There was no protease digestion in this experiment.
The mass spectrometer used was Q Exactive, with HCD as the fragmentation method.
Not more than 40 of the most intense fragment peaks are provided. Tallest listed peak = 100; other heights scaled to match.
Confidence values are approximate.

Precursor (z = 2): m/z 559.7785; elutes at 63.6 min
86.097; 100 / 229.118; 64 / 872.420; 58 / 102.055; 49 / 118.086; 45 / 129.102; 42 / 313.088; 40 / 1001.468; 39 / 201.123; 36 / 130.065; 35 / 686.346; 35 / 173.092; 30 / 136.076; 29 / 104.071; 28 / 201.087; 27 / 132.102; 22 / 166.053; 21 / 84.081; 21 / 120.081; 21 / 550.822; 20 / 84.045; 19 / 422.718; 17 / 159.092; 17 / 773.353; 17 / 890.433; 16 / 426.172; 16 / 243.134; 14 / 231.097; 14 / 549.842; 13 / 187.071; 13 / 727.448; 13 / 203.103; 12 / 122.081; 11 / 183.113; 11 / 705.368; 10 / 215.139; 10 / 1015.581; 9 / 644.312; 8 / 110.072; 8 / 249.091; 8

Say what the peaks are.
{"118.086": "y1 +V", "890.433": "y7", "229.118": "b2 +VE", "686.346": "b6", "872.420": "b7 +W", "1001.468": "b8 +E", "773.353": "y6-H2O", "201.123": "a2", "84.045": "imm(E-H2O)", "102.055": "imm(E)", "159.092": "imm(W)"}

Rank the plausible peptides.
* VEVRSDWEV (0.99)